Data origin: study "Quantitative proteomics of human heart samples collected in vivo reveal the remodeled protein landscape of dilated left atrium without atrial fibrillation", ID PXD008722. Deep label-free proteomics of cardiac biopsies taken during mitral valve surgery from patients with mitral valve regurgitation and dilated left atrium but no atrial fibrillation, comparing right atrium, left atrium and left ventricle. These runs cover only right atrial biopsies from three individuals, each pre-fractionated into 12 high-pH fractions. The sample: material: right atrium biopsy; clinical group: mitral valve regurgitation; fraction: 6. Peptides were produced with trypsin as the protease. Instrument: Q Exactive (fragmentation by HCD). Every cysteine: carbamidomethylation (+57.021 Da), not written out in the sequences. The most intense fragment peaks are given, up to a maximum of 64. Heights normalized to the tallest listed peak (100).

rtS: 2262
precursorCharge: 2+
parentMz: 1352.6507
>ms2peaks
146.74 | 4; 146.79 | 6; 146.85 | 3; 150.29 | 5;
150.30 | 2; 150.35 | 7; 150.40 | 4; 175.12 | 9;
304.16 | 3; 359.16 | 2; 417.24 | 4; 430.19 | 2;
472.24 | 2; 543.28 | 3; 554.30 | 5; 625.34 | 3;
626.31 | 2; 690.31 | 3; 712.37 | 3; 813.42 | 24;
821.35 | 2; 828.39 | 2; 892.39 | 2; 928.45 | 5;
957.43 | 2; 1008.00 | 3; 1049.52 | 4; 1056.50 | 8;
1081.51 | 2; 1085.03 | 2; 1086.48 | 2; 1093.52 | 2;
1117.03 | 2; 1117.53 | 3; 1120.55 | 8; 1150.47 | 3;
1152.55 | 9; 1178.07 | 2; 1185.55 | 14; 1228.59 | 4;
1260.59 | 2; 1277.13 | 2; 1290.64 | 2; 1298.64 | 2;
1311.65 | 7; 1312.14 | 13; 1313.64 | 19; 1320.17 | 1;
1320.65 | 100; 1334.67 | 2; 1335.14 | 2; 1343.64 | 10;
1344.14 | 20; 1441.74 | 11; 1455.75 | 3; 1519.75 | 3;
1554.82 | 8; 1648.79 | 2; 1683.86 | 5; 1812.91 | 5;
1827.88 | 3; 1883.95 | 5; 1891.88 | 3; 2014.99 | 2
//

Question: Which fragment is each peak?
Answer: y1 at 175.12 | y2 at 304.16 | int(TDAA) at 359.16 | y3 at 417.24 | b5 at 472.24 | b6 at 543.28 | y4 at 554.30 | y5 at 625.34 | b7 at 690.31 | y6 at 712.37 | y7 at 813.42 | b8 at 821.35 | b9-CH4SO at 828.39 | b9 at 892.39 | y8 at 928.45 | b10-CH4SO at 957.43 | y17++ at 1008.00 | y18-CH4SO++ at 1049.52 | y9 at 1056.50 | y18++ at 1081.51 | y19-CH4SO++ at 1085.03 | b11-CH4SO at 1086.48 | y19++ at 1117.03 | y19++ isotope at 1117.53 | y20-CH4SO++ at 1120.55 | b11 at 1150.47 | y20++ at 1152.55 | y10 at 1185.55 | y22-CH4SO++ at 1228.59 | y22++ at 1260.59 | y11 at 1313.64 | precursor-CH4SO++ at 1320.65 | precursor-H2O++ at 1343.64 | precursor-NH3++ at 1344.14 | y12 at 1441.74 | b14-CH4SO at 1455.75 | b14 at 1519.75 | y13 at 1554.82 | b15 at 1648.79 | y14 at 1683.86 | y15 at 1812.91 | b17-CH4SO at 1827.88 | y16 at 1883.95 | b17 at 1891.88 | y17 at 2014.99

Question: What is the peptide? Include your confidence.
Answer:
  AITDAAM[Oxidation]MAEELKKEQDTSAHLER	99%

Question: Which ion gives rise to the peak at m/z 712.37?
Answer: That peak, m/z 712.37, is y6: the last 6 residues (SAHLER), charge 1+.

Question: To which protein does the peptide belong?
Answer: Myosin-2 (MYH2, Q9UKX2), residues 1764 to 1787 (not unique: other genes encoding it, 8).